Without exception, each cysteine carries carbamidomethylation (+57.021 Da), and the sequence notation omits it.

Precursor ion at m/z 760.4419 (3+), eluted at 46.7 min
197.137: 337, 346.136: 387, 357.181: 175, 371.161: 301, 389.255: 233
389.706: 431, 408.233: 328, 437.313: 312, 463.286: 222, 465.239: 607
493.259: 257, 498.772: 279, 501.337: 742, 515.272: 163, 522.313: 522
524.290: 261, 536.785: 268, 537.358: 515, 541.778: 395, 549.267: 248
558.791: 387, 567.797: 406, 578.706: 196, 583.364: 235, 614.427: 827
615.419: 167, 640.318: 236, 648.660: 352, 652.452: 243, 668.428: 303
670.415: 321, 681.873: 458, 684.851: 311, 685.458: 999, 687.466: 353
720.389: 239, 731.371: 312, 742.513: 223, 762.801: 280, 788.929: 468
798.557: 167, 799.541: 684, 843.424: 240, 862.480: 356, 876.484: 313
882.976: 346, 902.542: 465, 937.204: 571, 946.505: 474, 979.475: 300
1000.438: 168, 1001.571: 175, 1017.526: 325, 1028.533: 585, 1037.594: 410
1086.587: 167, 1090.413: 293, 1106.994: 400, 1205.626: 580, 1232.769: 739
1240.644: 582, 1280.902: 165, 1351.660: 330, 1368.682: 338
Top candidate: KQLYNVEATSYALLALLQLK [probable, 90%]
Chemical formula: C106H175N25O30
Calculated mass: 2278.2937 Da
Mass error: +4.5 ppm
Bond coverage: 8 of 19
Marked peaks: 685.458 (y6); 614.427 (y5); 501.337 (y4); 1232.769 (y11); 465.239 (b8-NH3++); 946.505 (b8); 788.929 (b14-H2O++); 567.797 (b10++); 558.791 (b10-H2O++); 1368.682 (b12); 1351.660 (b12-NH3); 684.851 (b12++); 668.428 (y6-NH3); 524.290 (b9++); 640.318 (b11-H2O++); 1001.571 (b18-H2O++); 798.557 (y7); 515.272 (b9-H2O++)

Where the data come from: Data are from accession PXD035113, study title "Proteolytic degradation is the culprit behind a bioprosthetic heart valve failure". Sample species: Homo sapiens. The proteins had been digested by trypsin. Mass spectrometer: maXis.